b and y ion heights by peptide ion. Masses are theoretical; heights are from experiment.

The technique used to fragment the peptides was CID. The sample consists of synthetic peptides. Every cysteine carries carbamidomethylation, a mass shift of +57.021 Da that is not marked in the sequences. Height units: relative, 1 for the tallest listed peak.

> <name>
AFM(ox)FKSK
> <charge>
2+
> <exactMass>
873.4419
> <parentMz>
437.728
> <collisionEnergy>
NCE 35
Mass,intensity,label
147.113,0.07,y1
219.113,0.30,b2
234.145,0.16,y2
255.158,0.01,y4++
321.159,0.01,b5++
328.675,0.32,y5++
362.240,0.08,y3
364.675,0.01,b6++
366.148,0.16,b3
402.210,0.44,y6++
509.308,0.49,y4
513.217,0.07,b4
641.312,0.06,b5
656.344,1.00,y5
728.344,0.17,b6
803.412,0.02,y6
END

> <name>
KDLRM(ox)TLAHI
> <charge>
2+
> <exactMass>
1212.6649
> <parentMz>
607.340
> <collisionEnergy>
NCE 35
Mass,intensity,label
244.129,0.07,b2
269.161,0.17,y2
340.198,0.08,y3
351.186,0.01,y6++
357.213,0.01,b3
381.202,0.02,b6++
429.237,0.08,y7++
437.744,0.01,b7++
453.282,0.03,y4
473.263,0.04,b8++
485.779,0.93,y8++
513.314,0.08,b4
541.792,1.00,b9++
543.292,0.27,y9++
554.330,0.04,y5
660.350,0.03,b5
701.365,0.03,y6
761.397,0.10,b6
857.466,0.05,y7
874.482,0.10,b7
945.519,0.27,b8
970.550,0.23,y8
1082.578,0.01,b9
1085.577,0.03,y9
END

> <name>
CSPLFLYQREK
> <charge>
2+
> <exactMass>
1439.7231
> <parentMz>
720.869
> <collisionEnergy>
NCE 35
Mass,intensity,label
248.070,0.04,b2
276.155,0.02,y2
345.123,0.05,b3
362.193,0.01,y5++
432.257,0.06,y3
458.207,0.09,b4
492.269,1.00,y7++
560.315,0.36,y4
583.295,0.01,b9++
597.338,0.66,y9++
605.275,0.08,b5
647.816,0.08,b10++
723.378,0.01,y5
836.462,0.23,y6
881.423,0.12,b7
983.531,0.28,y7
1009.481,0.01,b8
1096.615,0.05,y8
1165.582,0.02,b9
1193.668,0.12,y9
1294.625,0.08,b10
END

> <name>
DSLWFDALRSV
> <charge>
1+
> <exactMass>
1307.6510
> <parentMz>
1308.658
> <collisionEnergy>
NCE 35
Mass,intensity,label
474.303,0.01,y4
502.230,0.01,b4
545.341,0.26,y5
649.298,0.01,b5
660.367,0.02,y6
764.325,0.01,b6
807.436,0.01,y7
835.362,0.02,b7
948.446,0.02,b8
993.515,0.02,y8
1104.547,0.11,b9
1106.599,0.04,y9
1191.579,0.07,b10
1193.631,1.00,y10
END

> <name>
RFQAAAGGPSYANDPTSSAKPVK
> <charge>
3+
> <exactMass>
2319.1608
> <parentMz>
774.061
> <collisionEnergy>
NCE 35
Mass,intensity,label
236.168,0.01,y4++
246.181,0.01,y2
252.140,0.01,b4++
304.177,0.01,b2
315.203,0.01,y6++
323.177,0.01,b6++
343.234,0.28,y3
351.688,0.03,b7++
358.719,0.02,y7++
380.198,0.03,b8++
409.243,0.02,y8++
428.725,0.02,b9++
432.235,0.05,b3
457.769,0.41,y9++
471.329,0.07,y4
472.241,0.06,b10++
503.272,0.07,b4
515.282,0.10,y10++
542.366,0.05,y5
553.773,0.10,b11++
572.304,0.19,y11++
574.310,0.23,b5
589.291,0.09,b12++
607.822,0.14,y12++
629.398,0.10,y6
645.347,0.40,b6
646.313,0.16,b13++
689.354,0.15,y13++
702.368,0.23,b7
703.826,0.17,b14++
716.430,0.22,y7
732.870,0.02,y14++
752.352,0.05,b15++
759.390,0.47,b8
781.396,0.01,y15++
802.876,0.02,b16++
809.907,0.03,y16++
817.478,0.14,y8
838.418,0.09,y17++
846.392,0.03,b17++
856.442,0.01,b9
873.936,0.05,y18++
889.908,0.02,b18++
909.455,0.02,y19++
914.531,1.00,y9
925.427,0.35,b19++
943.474,0.34,b10
989.474,0.07,b20++
1009.003,0.02,y21++
1029.557,0.27,y10
1038.001,0.01,b21++
1082.537,0.03,y22++
1087.535,0.15,b22++
1106.538,0.20,b11
1143.600,0.40,y11
1177.575,0.15,b12
1214.638,0.20,y12
1291.618,0.08,b13
1377.701,0.05,y13
1406.645,0.42,b14
1464.733,0.01,y14
1561.786,0.01,y15
1604.745,0.01,b16
1618.807,0.01,y16
1675.829,0.01,y17
1691.777,0.01,b17
1778.809,0.01,b18
1849.846,0.01,b19
END

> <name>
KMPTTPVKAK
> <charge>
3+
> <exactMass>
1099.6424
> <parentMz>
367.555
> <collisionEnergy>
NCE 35
Mass,intensity,label
147.113,0.01,y1
173.626,0.01,y3++
179.101,0.01,b3++
218.150,0.01,y2
223.160,0.01,y4++
260.143,0.04,b2
271.687,1.00,y5++
280.149,0.01,b5++
322.211,0.04,y6++
328.675,0.02,b6++
346.245,0.06,y3
357.195,0.01,b3
372.734,0.01,y7++
378.210,0.01,b7++
421.261,0.45,y8++
442.257,0.01,b8++
445.313,0.08,y4
458.243,0.08,b4
477.776,0.05,b9++
486.781,0.31,y9++
542.366,0.61,y5
559.291,0.14,b5
643.414,0.03,y6
656.344,0.01,b6
744.461,0.01,y7
755.412,0.01,b7
841.514,0.01,y8
883.507,0.01,b8
END

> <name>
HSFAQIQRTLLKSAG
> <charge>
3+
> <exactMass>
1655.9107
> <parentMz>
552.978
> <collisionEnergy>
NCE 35
Mass,intensity,label
222.106,0.01,b4++
225.098,0.14,b2
234.108,0.08,y3
238.147,0.01,y5++
286.135,0.01,b5++
294.689,0.01,y6++
345.213,0.02,y7++
362.203,0.07,y4
372.167,0.04,b3
406.706,0.01,b7++
423.264,0.11,y8++
443.204,0.08,b4
475.287,0.09,y5
484.757,0.05,b8++
487.293,0.10,y9++
535.281,0.44,b9++
543.835,0.11,y10++
571.262,0.05,b5
588.372,0.02,y6
591.823,0.26,b10++
607.864,0.04,y11++
643.383,0.23,y12++
648.365,0.71,b11++
684.346,0.04,b6
689.419,0.07,y7
712.412,0.39,b12++
716.917,0.79,y13++
760.433,1.00,y14++
791.447,0.01,b14++
812.405,0.02,b7
845.520,0.31,y8
968.506,0.01,b8
973.579,0.03,y9
1069.554,0.01,b9
1086.663,0.01,y10
1182.638,0.01,b10
1214.722,0.01,y11
1295.722,0.01,b11
END